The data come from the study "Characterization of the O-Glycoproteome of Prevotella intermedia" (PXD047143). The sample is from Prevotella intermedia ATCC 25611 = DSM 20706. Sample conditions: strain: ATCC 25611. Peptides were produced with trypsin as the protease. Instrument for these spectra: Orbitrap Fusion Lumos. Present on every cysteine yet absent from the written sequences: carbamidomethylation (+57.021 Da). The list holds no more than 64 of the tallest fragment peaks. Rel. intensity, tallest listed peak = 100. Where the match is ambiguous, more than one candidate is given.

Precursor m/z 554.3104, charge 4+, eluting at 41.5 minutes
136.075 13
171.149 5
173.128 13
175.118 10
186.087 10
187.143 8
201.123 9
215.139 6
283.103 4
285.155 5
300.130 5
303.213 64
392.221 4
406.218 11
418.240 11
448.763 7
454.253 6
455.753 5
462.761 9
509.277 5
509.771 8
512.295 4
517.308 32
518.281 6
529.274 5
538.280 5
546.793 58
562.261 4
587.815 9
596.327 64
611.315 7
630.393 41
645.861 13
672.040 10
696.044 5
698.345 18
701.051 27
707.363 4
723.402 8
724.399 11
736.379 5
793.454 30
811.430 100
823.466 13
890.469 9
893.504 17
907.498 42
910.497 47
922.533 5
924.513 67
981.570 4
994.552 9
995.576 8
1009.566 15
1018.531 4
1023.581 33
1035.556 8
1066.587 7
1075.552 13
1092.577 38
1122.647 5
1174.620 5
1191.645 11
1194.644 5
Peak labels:
811.430 → b7
924.513 → b8
596.327 → y10++
303.213 → y2
546.793 → y9++
907.498 → y7
630.393 → y5
1092.577 → y9
1023.581 → b9
517.308 → y4
793.454 → y6
701.051 → y18+++
1075.552 → y9-NH3
136.075 → immonium Y
173.128 → a2
645.861 → y11++
1191.645 → y10
418.240 → y3
406.218 → b7++
186.087 → internal GQ
672.040 → y17+++
175.118 → y1
462.761 → b8++
587.815 → y10-NH3++
201.123 → b2
890.469 → y7-NH3
1035.556 → y8
509.771 → y8-NH3++
518.281 → y8++
454.253 → y7++
285.155 → internal VGQ
300.130 → internal GQN
509.277 → y8-H2O++
538.280 → y9-NH3++
1174.620 → y10-NH3
1122.647 → b10
1018.531 → y8-NH3
512.295 → b9++
Peptide candidates: {"ISIRPEDLVVGQNYIVDKR": 0.99}
Monoisotopic mass: 2213.2168 Da
Error: -1.9 ppm
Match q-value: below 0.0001
Precursor neutral mass: 2213.212 Da
Residues whose order the peaks leave open: I3-D7